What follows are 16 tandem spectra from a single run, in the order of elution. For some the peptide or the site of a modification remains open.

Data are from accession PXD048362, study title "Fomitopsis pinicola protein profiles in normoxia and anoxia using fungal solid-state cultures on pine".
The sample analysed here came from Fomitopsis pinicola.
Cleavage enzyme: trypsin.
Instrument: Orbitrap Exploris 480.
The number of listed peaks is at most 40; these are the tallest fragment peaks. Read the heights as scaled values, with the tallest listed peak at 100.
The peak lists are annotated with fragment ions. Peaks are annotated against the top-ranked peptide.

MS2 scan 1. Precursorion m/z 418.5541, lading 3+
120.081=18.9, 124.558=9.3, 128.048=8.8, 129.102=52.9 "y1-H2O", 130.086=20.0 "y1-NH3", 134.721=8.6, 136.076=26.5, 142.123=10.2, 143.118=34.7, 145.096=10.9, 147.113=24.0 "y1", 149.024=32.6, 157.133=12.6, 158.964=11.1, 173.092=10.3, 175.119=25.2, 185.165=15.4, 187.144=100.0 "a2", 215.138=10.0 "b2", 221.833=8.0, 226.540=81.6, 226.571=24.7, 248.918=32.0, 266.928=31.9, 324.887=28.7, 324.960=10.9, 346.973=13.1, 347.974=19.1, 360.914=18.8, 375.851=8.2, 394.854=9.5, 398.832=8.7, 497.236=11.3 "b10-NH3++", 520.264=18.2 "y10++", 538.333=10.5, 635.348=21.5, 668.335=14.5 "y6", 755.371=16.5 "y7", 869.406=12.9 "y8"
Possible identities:
#1 TLGLNSHTEGPK (90%)
Monoisotopic mass: 1252.6412 Da; Error: -0.6 ppm

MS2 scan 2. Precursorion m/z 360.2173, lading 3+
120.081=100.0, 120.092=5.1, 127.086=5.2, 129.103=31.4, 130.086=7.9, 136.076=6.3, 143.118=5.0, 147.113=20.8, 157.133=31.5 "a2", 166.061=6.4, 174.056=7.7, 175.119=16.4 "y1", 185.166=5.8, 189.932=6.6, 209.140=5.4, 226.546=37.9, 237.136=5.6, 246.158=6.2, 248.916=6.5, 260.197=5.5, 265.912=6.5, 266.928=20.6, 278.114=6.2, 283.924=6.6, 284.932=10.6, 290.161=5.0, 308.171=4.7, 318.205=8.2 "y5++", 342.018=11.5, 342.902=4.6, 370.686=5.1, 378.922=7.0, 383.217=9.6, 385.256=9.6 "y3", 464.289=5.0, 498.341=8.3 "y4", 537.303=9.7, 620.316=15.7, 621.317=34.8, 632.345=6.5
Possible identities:
#1 AISATHLPLR (90%)
Monoisotopic mass: 1077.6295 Da; Error: +0.5 ppm

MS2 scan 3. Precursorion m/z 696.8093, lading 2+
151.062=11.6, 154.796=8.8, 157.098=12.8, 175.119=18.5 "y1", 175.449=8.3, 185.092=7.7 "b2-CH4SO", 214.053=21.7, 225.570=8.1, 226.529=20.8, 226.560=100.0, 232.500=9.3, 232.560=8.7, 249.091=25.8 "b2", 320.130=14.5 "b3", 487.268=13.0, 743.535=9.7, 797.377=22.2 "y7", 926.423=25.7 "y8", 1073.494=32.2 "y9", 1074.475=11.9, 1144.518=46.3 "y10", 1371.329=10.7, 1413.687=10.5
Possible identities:
#1 TM(+15.99)AFETSESFAR (90%)
Monoisotopic mass: 1391.6027 Da; Error: +0.9 ppm

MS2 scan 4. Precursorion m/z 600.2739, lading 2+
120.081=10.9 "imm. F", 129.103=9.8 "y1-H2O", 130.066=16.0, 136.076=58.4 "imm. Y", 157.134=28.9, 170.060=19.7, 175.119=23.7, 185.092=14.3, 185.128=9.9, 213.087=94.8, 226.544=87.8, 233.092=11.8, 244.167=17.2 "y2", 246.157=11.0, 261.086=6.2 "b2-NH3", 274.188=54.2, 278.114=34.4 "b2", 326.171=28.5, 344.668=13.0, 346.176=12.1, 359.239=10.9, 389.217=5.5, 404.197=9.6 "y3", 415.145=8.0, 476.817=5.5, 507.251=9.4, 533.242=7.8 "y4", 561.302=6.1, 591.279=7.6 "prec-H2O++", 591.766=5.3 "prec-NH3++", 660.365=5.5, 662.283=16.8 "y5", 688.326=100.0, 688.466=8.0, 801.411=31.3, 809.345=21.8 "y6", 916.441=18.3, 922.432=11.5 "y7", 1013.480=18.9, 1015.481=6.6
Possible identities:
#1 YNIFEEC(+57.02)PK (99%)
Monoisotopic mass: 1198.5329 Da; Error: +0.3 ppm
Another precursor seems to contribute: ALPDLPSDDVR [z=2] - y1 175.119, b2 185.128, y2 274.188, y3 389.217, y6 688.326, y7 801.411, y8 916.441

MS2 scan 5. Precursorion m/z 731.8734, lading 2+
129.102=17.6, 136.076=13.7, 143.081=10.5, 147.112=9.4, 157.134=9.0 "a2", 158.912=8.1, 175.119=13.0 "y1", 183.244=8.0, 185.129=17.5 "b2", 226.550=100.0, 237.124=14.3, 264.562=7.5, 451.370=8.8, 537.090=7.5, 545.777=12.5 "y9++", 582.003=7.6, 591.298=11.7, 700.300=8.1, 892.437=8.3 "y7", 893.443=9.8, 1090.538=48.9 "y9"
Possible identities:
#1 IASTPTC(+57.02)IELAMR (90%)
Monoisotopic mass: 1461.7320 Da; Error: +0.2 ppm

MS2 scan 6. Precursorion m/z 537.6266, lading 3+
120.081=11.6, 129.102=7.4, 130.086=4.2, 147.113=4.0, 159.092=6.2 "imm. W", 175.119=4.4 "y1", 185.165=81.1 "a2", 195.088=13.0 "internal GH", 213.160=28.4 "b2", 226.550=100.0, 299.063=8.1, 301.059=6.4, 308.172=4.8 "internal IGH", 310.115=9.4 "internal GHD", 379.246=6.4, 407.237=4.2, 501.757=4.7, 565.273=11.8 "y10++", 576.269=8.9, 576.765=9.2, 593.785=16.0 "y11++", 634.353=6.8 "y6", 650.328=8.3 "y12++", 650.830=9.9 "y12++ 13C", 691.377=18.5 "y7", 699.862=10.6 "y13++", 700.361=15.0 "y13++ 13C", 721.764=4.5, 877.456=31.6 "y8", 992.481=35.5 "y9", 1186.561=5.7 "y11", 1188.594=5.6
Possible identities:
#1 VIVIGHDWGSALTSR (99%)
Monoisotopic mass: 1609.8576 Da; Error: +0.2 ppm

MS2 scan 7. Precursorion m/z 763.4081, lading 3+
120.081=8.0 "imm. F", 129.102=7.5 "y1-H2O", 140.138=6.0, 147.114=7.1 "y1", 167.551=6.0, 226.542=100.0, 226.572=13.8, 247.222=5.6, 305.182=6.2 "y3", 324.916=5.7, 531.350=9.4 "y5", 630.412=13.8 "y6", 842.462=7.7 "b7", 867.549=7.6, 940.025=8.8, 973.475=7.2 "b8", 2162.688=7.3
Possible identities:
#1 KPLNNFQMTENNNIVILSAK (90%)
Monoisotopic mass: 2287.1995 Da; Error: +1.3 ppm

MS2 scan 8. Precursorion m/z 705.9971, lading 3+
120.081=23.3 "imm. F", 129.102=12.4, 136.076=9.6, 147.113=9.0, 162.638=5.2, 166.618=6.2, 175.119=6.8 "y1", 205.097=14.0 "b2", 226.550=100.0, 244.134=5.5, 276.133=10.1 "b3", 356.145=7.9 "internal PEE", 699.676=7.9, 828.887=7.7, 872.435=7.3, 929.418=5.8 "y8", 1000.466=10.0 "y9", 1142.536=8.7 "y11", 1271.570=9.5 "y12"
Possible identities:
#1 FGATPEEIEAAASAAQMHER (90%)
Monoisotopic mass: 2114.9691 Da; Error: +0.2 ppm

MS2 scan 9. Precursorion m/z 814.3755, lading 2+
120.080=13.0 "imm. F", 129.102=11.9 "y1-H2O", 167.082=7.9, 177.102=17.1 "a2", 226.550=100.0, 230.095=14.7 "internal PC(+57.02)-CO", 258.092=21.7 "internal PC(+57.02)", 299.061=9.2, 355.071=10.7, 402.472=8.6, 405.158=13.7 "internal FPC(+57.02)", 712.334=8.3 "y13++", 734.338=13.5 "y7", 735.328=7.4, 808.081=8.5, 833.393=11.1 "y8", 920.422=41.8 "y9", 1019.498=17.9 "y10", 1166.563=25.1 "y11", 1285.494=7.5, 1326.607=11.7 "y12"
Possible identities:
#1 GFPC(+57.02)FVSVEQDGTGK (99%)
Monoisotopic mass: 1626.7348 Da; Error: +1.0 ppm

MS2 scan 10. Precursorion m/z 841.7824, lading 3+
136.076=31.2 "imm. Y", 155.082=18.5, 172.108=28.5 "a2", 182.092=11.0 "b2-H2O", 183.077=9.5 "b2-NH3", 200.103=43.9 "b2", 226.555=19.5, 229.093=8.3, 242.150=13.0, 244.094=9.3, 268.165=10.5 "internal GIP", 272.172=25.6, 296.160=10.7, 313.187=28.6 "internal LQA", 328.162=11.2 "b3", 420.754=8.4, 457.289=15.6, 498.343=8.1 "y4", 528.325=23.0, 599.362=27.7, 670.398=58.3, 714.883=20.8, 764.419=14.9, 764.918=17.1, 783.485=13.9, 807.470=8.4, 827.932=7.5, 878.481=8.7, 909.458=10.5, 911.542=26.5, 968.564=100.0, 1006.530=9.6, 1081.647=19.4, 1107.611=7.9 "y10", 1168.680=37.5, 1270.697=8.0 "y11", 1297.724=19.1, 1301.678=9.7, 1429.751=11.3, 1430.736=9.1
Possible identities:
#1 AQQLQAEIGSVGAYSHSQGIPLIR (60%)

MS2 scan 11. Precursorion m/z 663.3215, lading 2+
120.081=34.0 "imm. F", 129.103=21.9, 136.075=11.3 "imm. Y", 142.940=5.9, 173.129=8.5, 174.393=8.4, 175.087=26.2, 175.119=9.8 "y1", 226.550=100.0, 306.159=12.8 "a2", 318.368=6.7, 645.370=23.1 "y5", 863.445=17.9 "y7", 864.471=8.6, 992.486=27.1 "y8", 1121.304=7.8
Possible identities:
#1 FWESMPIYPR (90%)
Monoisotopic mass: 1324.6274 Da; Error: +0.8 ppm

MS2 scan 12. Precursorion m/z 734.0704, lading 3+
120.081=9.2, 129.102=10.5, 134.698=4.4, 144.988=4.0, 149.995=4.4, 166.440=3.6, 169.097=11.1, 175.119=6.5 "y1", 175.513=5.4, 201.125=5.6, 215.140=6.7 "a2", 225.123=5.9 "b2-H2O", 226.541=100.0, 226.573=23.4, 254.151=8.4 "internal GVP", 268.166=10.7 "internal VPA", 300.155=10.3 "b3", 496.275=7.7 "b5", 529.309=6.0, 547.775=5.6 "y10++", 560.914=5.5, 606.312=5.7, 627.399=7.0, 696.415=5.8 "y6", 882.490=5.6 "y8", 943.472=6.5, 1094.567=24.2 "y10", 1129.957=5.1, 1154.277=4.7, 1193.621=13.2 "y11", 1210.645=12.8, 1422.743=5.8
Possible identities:
#1 ELGVPAVLDIVPDADHGLITR (90%)
Monoisotopic mass: 2199.1899 Da; Error: -0.3 ppm

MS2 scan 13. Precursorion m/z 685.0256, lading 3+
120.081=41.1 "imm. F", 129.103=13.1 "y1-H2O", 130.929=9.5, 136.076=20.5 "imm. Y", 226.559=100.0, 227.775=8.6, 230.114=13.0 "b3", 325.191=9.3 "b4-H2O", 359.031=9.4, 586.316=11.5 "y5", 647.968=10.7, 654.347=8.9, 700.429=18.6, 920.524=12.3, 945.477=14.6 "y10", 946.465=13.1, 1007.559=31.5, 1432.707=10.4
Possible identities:
#1 SAALYALGTFLGASGSPDLNK (60%)

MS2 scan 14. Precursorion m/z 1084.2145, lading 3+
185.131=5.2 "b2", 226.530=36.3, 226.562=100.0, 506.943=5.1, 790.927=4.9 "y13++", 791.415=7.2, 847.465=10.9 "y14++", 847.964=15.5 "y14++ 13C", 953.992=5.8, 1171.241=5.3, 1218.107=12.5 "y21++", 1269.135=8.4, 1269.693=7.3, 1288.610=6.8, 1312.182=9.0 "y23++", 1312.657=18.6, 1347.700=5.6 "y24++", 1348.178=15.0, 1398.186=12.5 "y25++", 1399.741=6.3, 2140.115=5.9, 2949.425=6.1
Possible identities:
#1 IAEAATASTGETLEPDIPFRELSFEGVPFR (60%)

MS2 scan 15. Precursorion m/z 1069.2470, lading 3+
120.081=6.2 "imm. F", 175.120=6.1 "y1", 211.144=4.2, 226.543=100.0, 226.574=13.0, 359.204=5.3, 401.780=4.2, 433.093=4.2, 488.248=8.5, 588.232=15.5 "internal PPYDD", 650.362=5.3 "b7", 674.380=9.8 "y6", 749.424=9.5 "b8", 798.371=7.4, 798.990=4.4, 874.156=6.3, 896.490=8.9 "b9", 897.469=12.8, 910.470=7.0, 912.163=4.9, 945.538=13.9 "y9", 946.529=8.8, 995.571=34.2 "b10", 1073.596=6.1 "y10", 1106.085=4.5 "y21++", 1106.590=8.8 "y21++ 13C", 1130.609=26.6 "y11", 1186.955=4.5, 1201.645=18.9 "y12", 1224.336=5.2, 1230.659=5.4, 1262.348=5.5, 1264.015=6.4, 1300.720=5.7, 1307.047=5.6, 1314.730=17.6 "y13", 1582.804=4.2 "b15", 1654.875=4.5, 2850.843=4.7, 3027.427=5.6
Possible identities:
#1 LASAHGLVFVPPYDDPLVIAGQGTIGSEIIR (90%)
Monoisotopic mass: 3204.7183 Da; Error: +0.3 ppm

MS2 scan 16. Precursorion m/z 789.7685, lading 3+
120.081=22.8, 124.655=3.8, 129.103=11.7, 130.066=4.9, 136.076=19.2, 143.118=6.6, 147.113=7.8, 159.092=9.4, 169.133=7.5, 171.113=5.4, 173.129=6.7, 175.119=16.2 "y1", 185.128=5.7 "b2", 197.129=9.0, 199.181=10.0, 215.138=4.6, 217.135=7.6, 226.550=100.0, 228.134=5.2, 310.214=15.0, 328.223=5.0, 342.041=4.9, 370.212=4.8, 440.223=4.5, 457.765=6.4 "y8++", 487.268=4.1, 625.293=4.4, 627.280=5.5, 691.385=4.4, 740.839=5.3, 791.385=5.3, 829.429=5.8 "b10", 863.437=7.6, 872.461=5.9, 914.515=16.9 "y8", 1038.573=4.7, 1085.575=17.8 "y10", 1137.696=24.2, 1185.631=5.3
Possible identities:
#1 LALAGSMAGGIAGLVGNPGEILMVR (60%)